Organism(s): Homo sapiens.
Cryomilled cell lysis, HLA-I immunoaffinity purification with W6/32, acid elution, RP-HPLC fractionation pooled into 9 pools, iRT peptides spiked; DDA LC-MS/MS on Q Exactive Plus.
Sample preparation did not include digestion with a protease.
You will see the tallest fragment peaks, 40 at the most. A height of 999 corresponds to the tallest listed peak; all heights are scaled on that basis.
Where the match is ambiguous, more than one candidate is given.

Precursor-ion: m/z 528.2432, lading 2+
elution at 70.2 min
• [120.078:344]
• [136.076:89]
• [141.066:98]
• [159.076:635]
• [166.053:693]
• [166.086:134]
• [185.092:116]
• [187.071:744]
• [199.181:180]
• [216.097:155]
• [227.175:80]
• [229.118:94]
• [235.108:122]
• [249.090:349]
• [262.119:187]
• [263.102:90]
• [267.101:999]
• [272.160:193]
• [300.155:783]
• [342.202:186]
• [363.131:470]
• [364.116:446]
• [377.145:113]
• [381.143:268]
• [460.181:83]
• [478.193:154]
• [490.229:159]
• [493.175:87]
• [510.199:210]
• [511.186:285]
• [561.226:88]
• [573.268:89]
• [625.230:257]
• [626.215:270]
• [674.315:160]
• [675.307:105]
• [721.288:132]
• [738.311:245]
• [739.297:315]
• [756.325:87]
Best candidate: DAILDFNTM(ox) (0.99)
PTMs: oxidation on M9
Explained intensity: 85%
Bond coverage: 5 of 8
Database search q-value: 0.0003
Protein match: Metal transporter CNNM4 (CNNM4, Q6P4Q7)
Protein positions: 389-397
Organism: Homo sapiens
Order not fixed by the main ion series: D1-A2, L4-F6
Annotation:
• [120.078:344] [unknown]
• [136.076:89] [unknown]
• [141.066:98] [unknown]
• [159.076:635] [a2]
• [166.053:693] [y1]
• [166.086:134] [unknown]
• [185.092:116] [unknown]
• [187.071:744] [b2]
• [199.181:180] [int(IL-CO)]
• [216.097:155] [int(NT)]
• [227.175:80] [int(IL)]
• [229.118:94] [int(LD)]
• [235.108:122] [int(DF-CO)]
• [249.090:349] [y2-H2O]
• [262.119:187] [int(FN)]
• [263.102:90] [int(DF)]
• [267.101:999] [y2]
• [272.160:193] [a3]
• [300.155:783] [b3]
• [342.202:186] [int(ILD)]
• [363.131:470] [y3-H2O]
• [364.116:446] [y3-NH3]
• [377.145:113] [int(DFN)]
• [381.143:268] [y3]
• [460.181:83] [unknown]
• [478.193:154] [int(DFNT)]
• [490.229:159] [int(LDFN)]
• [493.175:87] [unknown]
• [510.199:210] [y4-H2O]
• [511.186:285] [y4-NH3]
• [561.226:88] [unknown]
• [573.268:89] [unknown]
• [625.230:257] [y5-H2O]
• [626.215:270] [y5-NH3]
• [674.315:160] [unknown]
• [675.307:105] [unknown]
• [721.288:132] [unknown]
• [738.311:245] [y6-H2O]
• [739.297:315] [y6-NH3]
• [756.325:87] [y6]